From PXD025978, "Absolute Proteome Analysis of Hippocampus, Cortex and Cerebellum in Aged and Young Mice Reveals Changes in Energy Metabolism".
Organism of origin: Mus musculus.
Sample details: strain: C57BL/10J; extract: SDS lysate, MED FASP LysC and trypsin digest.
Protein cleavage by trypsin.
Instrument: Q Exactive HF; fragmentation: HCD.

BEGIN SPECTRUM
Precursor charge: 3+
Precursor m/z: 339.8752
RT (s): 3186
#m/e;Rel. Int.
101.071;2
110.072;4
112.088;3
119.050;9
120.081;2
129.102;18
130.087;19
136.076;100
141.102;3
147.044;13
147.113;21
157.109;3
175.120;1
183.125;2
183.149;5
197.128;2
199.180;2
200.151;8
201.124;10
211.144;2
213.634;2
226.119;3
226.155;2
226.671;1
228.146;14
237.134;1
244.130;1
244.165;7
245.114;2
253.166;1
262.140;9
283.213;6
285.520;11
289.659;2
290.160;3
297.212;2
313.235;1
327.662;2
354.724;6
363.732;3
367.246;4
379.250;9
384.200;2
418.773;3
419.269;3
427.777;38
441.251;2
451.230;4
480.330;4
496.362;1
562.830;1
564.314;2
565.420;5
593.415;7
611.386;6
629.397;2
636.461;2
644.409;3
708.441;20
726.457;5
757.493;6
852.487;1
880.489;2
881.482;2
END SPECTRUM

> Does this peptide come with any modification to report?
None to report.

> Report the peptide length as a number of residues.
8 residues.

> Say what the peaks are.
136.08 = Y immonium; 427.78 = y7++; 147.11 = y1; 708.44 = internal PLRLID; 130.09 = y1-NH3; 129.10 = y1-H2O; 285.52 = y7+++; 379.25 = y6++; 262.14 = y2; 593.42 = internal PLRLI; 757.49 = y6; 183.15 = internal PL-CO; 480.33 = internal PLRL; 367.25 = internal PLR; 644.41 = y5; 418.77 = y7-H2O++; 112.09 = R-NH3 immonium; 211.14 = internal PL; 245.11 = y2-NH3; 244.13 = y2-H2O; 496.36 = internal LRLI

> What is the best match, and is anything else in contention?
YPLRLIDK (prob. 0.99)